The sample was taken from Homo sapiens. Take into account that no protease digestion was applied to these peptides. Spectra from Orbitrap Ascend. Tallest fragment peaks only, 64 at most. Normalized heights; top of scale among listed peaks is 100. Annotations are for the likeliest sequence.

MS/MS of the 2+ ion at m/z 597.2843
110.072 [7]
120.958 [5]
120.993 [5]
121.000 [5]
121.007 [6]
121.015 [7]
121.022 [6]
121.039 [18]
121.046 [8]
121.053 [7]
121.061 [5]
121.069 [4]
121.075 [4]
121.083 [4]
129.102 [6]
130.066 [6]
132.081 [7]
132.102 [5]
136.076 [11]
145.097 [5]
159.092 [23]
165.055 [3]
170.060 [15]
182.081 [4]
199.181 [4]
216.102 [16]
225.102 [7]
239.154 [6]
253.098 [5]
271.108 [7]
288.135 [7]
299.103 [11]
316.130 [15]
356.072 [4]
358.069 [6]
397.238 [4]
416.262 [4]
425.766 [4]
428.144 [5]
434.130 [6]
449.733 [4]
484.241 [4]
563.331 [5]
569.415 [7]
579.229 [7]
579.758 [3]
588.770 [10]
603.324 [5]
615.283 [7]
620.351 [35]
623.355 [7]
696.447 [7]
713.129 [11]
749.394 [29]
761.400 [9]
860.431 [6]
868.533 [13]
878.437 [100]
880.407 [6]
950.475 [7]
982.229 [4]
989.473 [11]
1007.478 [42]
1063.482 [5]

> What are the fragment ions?
878.437: y(7) | 1007.478: y(8) | 620.351: y(5) | 749.394: y(6) | 159.092: Imm-W | 316.130: b(2) | 989.473: y(8)-H2O | 588.770: precursor-NH3²⁺ | 288.135: a(2) | 860.431: y(7)-H2O | 603.324: y(5)-NH3 | 563.331: y(4) | 132.102: y(1) | 416.262: y(3)

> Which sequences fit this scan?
{"WEEEGFRQI": "secure, 99%"}

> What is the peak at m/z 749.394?
The annotation at m/z 749.394 is y(6), which stands for the last 6 residues (EGFRQI), charge 1+.

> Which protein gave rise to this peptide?
UDP-N-acetylhexosamine pyrophosphorylase-like protein 1 (UAP1L1, Q3KQV9), residues 93 to 101.